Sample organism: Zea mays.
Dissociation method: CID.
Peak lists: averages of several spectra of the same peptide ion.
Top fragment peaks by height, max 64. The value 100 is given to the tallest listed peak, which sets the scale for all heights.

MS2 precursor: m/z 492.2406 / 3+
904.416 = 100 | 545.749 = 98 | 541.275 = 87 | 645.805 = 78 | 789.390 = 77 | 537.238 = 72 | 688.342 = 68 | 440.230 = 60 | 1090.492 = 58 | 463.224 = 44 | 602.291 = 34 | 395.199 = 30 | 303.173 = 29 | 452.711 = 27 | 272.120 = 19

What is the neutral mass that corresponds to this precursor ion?
1473.700 Da, found by subtracting 1.00728 from the m/z and multiplying the difference by 3.

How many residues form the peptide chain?
13 residues long.

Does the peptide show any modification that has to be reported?
No, none.

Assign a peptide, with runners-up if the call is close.
#1 SPSIWDTFTHAGR: very strong, 99%

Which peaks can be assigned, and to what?
y3 = 303.173, y4 = 440.230, y5 = 541.275, y6 = 688.342, y7 = 789.390, y7++ = 395.199, y8 = 904.416, y8++ = 452.711, y9 = 1090.492, y9++ = 545.749, y10++ = 602.291, y11++ = 645.805, y12+++ = 463.224, b3 = 272.120, y9-NH3++ = 537.238